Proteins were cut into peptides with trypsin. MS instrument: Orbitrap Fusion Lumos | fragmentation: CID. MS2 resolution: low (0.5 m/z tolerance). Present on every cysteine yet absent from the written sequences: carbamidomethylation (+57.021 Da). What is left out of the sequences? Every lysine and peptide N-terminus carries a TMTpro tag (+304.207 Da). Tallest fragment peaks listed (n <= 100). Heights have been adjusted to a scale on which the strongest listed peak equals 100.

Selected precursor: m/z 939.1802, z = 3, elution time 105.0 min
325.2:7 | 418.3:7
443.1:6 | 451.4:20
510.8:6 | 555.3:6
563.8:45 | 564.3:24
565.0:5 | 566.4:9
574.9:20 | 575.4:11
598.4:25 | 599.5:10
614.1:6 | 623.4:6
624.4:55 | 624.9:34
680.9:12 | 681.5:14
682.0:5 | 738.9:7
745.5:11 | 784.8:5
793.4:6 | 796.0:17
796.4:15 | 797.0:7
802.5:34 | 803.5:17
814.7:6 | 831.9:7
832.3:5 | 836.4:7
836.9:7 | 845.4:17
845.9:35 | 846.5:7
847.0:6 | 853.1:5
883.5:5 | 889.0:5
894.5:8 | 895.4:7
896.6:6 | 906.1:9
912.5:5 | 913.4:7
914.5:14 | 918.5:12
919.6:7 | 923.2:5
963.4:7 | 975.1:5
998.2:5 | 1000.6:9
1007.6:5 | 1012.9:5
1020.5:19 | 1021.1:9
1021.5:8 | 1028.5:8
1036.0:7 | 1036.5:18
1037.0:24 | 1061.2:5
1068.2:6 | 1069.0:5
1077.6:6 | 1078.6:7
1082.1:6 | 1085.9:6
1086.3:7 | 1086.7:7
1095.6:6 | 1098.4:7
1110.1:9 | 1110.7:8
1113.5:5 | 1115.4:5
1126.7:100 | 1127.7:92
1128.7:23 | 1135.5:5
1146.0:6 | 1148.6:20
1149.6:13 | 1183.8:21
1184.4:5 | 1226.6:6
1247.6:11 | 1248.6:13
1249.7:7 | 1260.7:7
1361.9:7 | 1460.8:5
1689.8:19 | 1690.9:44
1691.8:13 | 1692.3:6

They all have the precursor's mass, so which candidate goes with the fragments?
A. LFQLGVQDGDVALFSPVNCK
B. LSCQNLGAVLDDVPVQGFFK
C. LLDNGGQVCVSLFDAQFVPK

B, peptide LSCQNLGAVLDDVPVQGFFK.

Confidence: confident
Fragment ions: 418.3 -> b1; 451.4 -> y1; 563.8 -> y7++; 574.9 -> b8++; 598.4 -> y2; 599.5 -> y2 M+1; 624.4 -> b9++; 680.9 -> b10++; 745.5 -> y3; 793.4 -> b4; 796.0 -> b12++; 802.5 -> y4; 803.5 -> y4 M+1; 836.4 -> b13-H2O++; 845.9 -> b13++; 912.5 -> y5-H2O; 1007.6 -> b16++; 1020.5 -> b6; 1036.5 -> b17++; 1077.6 -> b7; 1110.1 -> b18++; 1126.7 -> y7; 1148.6 -> b8; 1149.6 -> b8 M+1; 1247.6 -> b9; 1689.8 -> b13